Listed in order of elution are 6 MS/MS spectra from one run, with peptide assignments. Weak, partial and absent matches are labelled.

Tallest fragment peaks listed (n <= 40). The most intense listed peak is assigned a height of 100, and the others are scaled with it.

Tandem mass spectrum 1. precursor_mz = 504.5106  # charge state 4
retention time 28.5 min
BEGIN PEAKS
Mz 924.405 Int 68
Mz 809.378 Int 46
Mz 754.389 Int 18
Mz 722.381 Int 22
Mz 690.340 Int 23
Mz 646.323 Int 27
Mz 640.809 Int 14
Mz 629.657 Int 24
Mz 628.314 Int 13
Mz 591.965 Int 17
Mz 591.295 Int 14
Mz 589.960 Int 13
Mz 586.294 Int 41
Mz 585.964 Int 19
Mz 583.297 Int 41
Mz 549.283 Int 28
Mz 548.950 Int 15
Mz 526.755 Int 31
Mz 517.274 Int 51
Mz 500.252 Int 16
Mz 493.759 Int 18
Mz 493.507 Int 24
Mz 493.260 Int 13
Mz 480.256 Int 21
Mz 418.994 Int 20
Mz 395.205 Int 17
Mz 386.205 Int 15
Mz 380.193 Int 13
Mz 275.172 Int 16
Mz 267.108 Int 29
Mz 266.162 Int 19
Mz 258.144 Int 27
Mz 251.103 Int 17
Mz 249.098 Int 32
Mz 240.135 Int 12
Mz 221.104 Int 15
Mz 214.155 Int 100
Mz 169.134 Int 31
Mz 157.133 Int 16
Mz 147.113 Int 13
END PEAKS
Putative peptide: [+57.0215]-ALEHKVDLKDYENQQK (prob. 70%); or ALEH[+57.0215]KVDLKDYENQQK (prob. 15%)
The site of the modification is ambiguous.
Identified fragments (top candidate):
BEGIN PEAKS
Mz 924.405 Int 68 [y7]
Mz 809.378 Int 46 [y6]
Mz 754.389 Int 18 [y12²⁺]
Mz 722.381 Int 22 [unknown]
Mz 690.340 Int 23 [y11²⁺]
Mz 646.323 Int 27 [y5]
Mz 640.809 Int 14 [y10²⁺]
Mz 629.657 Int 24 [y15³⁺]
Mz 628.314 Int 13 [unknown]
Mz 591.965 Int 17 [y14³⁺]
Mz 591.295 Int 14 [unknown]
Mz 589.960 Int 13 [unknown]
Mz 586.294 Int 41 [unknown]
Mz 585.964 Int 19 [unknown]
Mz 583.297 Int 41 [y9²⁺]
Mz 549.283 Int 28 [y13³⁺ 13C]
Mz 548.950 Int 15 [y13³⁺]
Mz 526.755 Int 31 [y8²⁺]
Mz 517.274 Int 51 [y4]
Mz 500.252 Int 16 [b12³⁺]
Mz 493.759 Int 18 [unknown]
Mz 493.507 Int 24 [unknown]
Mz 493.260 Int 13 [unknown]
Mz 480.256 Int 21 [internal HKVD]
Mz 418.994 Int 20 [unknown]
Mz 395.205 Int 17 [internal EHK]
Mz 386.205 Int 15 [y3-NH3]
Mz 380.193 Int 13 [internal LEH]
Mz 275.172 Int 16 [y2]
Mz 267.108 Int 29 [internal EH]
Mz 266.162 Int 19 [internal HK]
Mz 258.144 Int 27 [y2-NH3]
Mz 251.103 Int 17 [unknown]
Mz 249.098 Int 32 [internal EH-H2O]
Mz 240.135 Int 12 [unknown]
Mz 221.104 Int 15 [unknown]
Mz 214.155 Int 100 [a2]
Mz 169.134 Int 31 [unknown]
Mz 157.133 Int 16 [unknown]
Mz 147.113 Int 13 [y1]
END PEAKS

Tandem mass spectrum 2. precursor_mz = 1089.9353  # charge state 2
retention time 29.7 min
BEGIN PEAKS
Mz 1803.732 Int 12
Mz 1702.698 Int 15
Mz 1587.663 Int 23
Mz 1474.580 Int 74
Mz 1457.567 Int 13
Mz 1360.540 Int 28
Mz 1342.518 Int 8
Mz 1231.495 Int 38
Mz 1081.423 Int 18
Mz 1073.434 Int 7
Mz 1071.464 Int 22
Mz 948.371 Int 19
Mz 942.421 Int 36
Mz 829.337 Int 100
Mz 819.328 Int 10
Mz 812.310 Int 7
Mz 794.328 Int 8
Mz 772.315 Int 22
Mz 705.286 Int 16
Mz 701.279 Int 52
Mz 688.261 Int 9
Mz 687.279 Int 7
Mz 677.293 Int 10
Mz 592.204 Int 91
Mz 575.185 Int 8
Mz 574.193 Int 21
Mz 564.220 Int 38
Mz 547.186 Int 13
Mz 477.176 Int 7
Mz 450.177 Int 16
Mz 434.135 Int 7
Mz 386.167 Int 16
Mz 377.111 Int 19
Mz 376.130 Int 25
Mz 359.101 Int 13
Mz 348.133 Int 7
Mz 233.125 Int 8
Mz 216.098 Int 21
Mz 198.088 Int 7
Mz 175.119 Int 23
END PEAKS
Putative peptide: [+57.0215]-TGC[+57.0215]TDINEC[+57.0215]EIGAHNC[+57.0215]DR (prob. 70%)
Identified fragments:
BEGIN PEAKS
Mz 1803.732 Int 12 [y15]
Mz 1702.698 Int 15 [y14]
Mz 1587.663 Int 23 [y13]
Mz 1474.580 Int 74 [y12]
Mz 1457.567 Int 13 [y12-NH3]
Mz 1360.540 Int 28 [y11]
Mz 1342.518 Int 8 [y11-H2O]
Mz 1231.495 Int 38 [y10]
Mz 1081.423 Int 18 [precursor-NH3²⁺]
Mz 1073.434 Int 7 [unknown]
Mz 1071.464 Int 22 [y9]
Mz 948.371 Int 19 [b8]
Mz 942.421 Int 36 [y8]
Mz 829.337 Int 100 [y7]
Mz 819.328 Int 10 [b7]
Mz 812.310 Int 7 [y7-NH3]
Mz 794.328 Int 8 [y13²⁺]
Mz 772.315 Int 22 [y6]
Mz 705.286 Int 16 [b6]
Mz 701.279 Int 52 [y5]
Mz 688.261 Int 9 [unknown]
Mz 687.279 Int 7 [b6-H2O]
Mz 677.293 Int 10 [a6]
Mz 592.204 Int 91 [b5]
Mz 575.185 Int 8 [unknown]
Mz 574.193 Int 21 [b5-H2O]
Mz 564.220 Int 38 [y4]
Mz 547.186 Int 13 [unknown]
Mz 477.176 Int 7 [b4]
Mz 450.177 Int 16 [y3]
Mz 434.135 Int 7 [internal GC[+57.0215]TD]
Mz 386.167 Int 16 [unknown]
Mz 377.111 Int 19 [internal C[+57.0215]TD]
Mz 376.130 Int 25 [b3]
Mz 359.101 Int 13 [internal C[+57.0215]TD-H2O]
Mz 348.133 Int 7 [a3]
Mz 233.125 Int 8 [unknown]
Mz 216.098 Int 21 [b2]
Mz 198.088 Int 7 [b2-H2O]
Mz 175.119 Int 23 [y1]
END PEAKS

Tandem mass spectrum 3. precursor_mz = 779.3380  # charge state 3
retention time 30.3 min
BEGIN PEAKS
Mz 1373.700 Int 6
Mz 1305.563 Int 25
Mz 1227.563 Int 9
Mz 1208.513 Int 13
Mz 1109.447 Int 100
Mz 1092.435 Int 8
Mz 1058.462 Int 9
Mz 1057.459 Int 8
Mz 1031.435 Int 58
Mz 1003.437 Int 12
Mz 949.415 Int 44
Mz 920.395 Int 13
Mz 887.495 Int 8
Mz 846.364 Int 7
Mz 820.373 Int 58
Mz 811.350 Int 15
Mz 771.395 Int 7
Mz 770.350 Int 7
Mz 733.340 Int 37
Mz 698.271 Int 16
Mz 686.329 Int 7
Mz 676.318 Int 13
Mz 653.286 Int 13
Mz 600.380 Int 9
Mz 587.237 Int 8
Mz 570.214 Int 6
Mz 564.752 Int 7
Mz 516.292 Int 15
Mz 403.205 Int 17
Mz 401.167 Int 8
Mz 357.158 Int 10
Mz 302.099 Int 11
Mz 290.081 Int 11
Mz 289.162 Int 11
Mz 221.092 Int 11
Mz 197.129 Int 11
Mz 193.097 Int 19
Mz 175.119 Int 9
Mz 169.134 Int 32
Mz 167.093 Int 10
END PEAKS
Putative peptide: GYIGTH[+57.0215]C[+57.0215]GQPVC[+57.0215]ESGC[+57.0215]LNGGR (prob. 70%)
Identified fragments:
BEGIN PEAKS
Mz 1373.700 Int 6 [unknown]
Mz 1305.563 Int 25 [y12]
Mz 1227.563 Int 9 [b11]
Mz 1208.513 Int 13 [y11]
Mz 1109.447 Int 100 [y10]
Mz 1092.435 Int 8 [unknown]
Mz 1058.462 Int 9 [y19²⁺]
Mz 1057.459 Int 8 [unknown]
Mz 1031.435 Int 58 [b9]
Mz 1003.437 Int 12 [a9]
Mz 949.415 Int 44 [y9]
Mz 920.395 Int 13 [unknown]
Mz 887.495 Int 8 [unknown]
Mz 846.364 Int 7 [b7]
Mz 820.373 Int 58 [y8]
Mz 811.350 Int 15 [unknown]
Mz 771.395 Int 7 [unknown]
Mz 770.350 Int 7 [unknown]
Mz 733.340 Int 37 [y7]
Mz 698.271 Int 16 [unknown]
Mz 686.329 Int 7 [b6]
Mz 676.318 Int 13 [y6]
Mz 653.286 Int 13 [y12²⁺]
Mz 600.380 Int 9 [unknown]
Mz 587.237 Int 8 [unknown]
Mz 570.214 Int 6 [unknown]
Mz 564.752 Int 7 [b10²⁺]
Mz 516.292 Int 15 [y5]
Mz 403.205 Int 17 [y4]
Mz 401.167 Int 8 [unknown]
Mz 357.158 Int 10 [internal PVC[+57.0215]]
Mz 302.099 Int 11 [unknown]
Mz 290.081 Int 11 [internal C[+57.0215]E]
Mz 289.162 Int 11 [y3]
Mz 221.092 Int 11 [b2]
Mz 197.129 Int 11 [internal PV]
Mz 193.097 Int 19 [a2]
Mz 175.119 Int 9 [y1]
Mz 169.134 Int 32 [internal PV-CO]
Mz 167.093 Int 10 [unknown]
END PEAKS

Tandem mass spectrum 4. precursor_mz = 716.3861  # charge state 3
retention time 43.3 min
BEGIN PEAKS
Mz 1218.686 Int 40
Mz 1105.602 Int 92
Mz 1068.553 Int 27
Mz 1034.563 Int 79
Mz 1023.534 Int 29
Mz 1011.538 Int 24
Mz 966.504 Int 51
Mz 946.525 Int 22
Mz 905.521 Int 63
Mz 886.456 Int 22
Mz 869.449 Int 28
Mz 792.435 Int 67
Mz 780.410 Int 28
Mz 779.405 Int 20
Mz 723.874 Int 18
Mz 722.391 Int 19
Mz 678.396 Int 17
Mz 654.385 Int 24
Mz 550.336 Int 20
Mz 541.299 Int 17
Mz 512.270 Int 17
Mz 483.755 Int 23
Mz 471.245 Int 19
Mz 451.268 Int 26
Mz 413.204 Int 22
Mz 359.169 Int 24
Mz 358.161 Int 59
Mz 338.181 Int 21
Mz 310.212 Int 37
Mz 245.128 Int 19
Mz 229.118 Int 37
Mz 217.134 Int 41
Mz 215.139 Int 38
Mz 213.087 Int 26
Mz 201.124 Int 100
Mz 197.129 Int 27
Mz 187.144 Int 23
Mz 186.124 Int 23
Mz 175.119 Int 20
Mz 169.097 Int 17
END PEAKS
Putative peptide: DIEIK[+57.0215]PSVELPFNTFNVK (prob. 25%); or DIEIKPSVE[+57.0215]LPFNTFNVK (prob. 15%)
The site of the modification is ambiguous.
Identified fragments (top candidate):
BEGIN PEAKS
Mz 1218.686 Int 40 [unknown]
Mz 1105.602 Int 92 [unknown]
Mz 1068.553 Int 27 [b9]
Mz 1034.563 Int 79 [unknown]
Mz 1023.534 Int 29 [unknown]
Mz 1011.538 Int 24 [unknown]
Mz 966.504 Int 51 [y8]
Mz 946.525 Int 22 [unknown]
Mz 905.521 Int 63 [unknown]
Mz 886.456 Int 22 [unknown]
Mz 869.449 Int 28 [y7]
Mz 792.435 Int 67 [unknown]
Mz 780.410 Int 28 [unknown]
Mz 779.405 Int 20 [unknown]
Mz 723.874 Int 18 [unknown]
Mz 722.391 Int 19 [unknown]
Mz 678.396 Int 17 [unknown]
Mz 654.385 Int 24 [unknown]
Mz 550.336 Int 20 [unknown]
Mz 541.299 Int 17 [unknown]
Mz 512.270 Int 17 [unknown]
Mz 483.755 Int 23 [y8²⁺]
Mz 471.245 Int 19 [b4]
Mz 451.268 Int 26 [unknown]
Mz 413.204 Int 22 [internal PSVE]
Mz 359.169 Int 24 [internal PFN]
Mz 358.161 Int 59 [b3]
Mz 338.181 Int 21 [unknown]
Mz 310.212 Int 37 [unknown]
Mz 245.128 Int 19 [unknown]
Mz 229.118 Int 37 [b2]
Mz 217.134 Int 41 [unknown]
Mz 215.139 Int 38 [unknown]
Mz 213.087 Int 26 [unknown]
Mz 201.124 Int 100 [a2]
Mz 197.129 Int 27 [unknown]
Mz 187.144 Int 23 [unknown]
Mz 186.124 Int 23 [unknown]
Mz 175.119 Int 20 [unknown]
Mz 169.097 Int 17 [unknown]
END PEAKS

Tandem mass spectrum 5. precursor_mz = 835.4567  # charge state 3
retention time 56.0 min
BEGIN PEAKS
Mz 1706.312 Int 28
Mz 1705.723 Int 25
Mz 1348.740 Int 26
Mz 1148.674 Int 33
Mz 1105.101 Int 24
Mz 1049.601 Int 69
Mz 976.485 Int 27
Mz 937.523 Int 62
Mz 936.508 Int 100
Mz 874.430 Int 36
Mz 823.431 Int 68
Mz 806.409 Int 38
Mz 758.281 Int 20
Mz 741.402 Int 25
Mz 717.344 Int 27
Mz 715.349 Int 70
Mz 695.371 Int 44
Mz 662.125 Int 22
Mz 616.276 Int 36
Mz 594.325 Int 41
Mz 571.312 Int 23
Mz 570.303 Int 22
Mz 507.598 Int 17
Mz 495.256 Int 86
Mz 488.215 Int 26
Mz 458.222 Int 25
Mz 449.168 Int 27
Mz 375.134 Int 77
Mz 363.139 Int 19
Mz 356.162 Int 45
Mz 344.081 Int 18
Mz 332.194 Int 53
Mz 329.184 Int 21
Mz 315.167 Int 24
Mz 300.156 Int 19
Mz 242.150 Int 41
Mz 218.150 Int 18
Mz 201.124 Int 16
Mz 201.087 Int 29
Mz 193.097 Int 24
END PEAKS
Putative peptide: [+43.0058]-AEMLQVLQSLEAVLIQTVYNAK (prob. 75%)
Identified fragments:
BEGIN PEAKS
Mz 1706.312 Int 28 [unknown]
Mz 1705.723 Int 25 [unknown]
Mz 1348.740 Int 26 [y12]
Mz 1148.674 Int 33 [y10]
Mz 1105.101 Int 24 [unknown]
Mz 1049.601 Int 69 [y9]
Mz 976.485 Int 27 [unknown]
Mz 937.523 Int 62 [unknown]
Mz 936.508 Int 100 [y8]
Mz 874.430 Int 36 [unknown]
Mz 823.431 Int 68 [y7]
Mz 806.409 Int 38 [y7-NH3]
Mz 758.281 Int 20 [unknown]
Mz 741.402 Int 25 [unknown]
Mz 717.344 Int 27 [unknown]
Mz 715.349 Int 70 [b6]
Mz 695.371 Int 44 [y6]
Mz 662.125 Int 22 [unknown]
Mz 616.276 Int 36 [b5]
Mz 594.325 Int 41 [y5]
Mz 571.312 Int 23 [unknown]
Mz 570.303 Int 22 [unknown]
Mz 507.598 Int 17 [unknown]
Mz 495.256 Int 86 [y4]
Mz 488.215 Int 26 [b4]
Mz 458.222 Int 25 [internal QSLE]
Mz 449.168 Int 27 [unknown]
Mz 375.134 Int 77 [b3]
Mz 363.139 Int 19 [unknown]
Mz 356.162 Int 45 [unknown]
Mz 344.081 Int 18 [unknown]
Mz 332.194 Int 53 [y3]
Mz 329.184 Int 21 [internal LQS]
Mz 315.167 Int 24 [y3-NH3]
Mz 300.156 Int 19 [internal EAV]
Mz 242.150 Int 41 [internal LQ]
Mz 218.150 Int 18 [y2]
Mz 201.124 Int 16 [y2-NH3]
Mz 201.087 Int 29 [internal EA]
Mz 193.097 Int 24 [unknown]
END PEAKS

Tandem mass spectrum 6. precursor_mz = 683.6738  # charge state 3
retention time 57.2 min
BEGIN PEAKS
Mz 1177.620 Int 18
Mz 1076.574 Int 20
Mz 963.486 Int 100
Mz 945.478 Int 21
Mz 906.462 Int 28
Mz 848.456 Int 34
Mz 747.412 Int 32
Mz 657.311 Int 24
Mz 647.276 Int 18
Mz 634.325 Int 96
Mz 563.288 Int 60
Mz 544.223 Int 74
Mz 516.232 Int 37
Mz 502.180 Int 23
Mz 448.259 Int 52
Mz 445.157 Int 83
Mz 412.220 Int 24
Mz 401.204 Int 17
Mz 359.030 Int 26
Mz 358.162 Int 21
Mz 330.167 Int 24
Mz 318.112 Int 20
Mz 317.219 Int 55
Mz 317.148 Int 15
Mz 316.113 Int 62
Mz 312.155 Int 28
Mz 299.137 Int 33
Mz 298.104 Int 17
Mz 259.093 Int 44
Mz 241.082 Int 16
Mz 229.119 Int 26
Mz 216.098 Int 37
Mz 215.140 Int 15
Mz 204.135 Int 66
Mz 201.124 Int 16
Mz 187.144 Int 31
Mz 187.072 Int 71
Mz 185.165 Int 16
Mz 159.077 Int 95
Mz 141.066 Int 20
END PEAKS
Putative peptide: unknown

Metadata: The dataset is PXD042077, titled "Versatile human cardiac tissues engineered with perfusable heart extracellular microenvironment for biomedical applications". Organism(s): Sus scrofa domesticus. Sample conditions: material: decellularized heart extracellular matrix hydrogel. Enzyme: trypsin. The peptide ions were fragmented by HCD; the mass spectrometer was Q Exactive HF.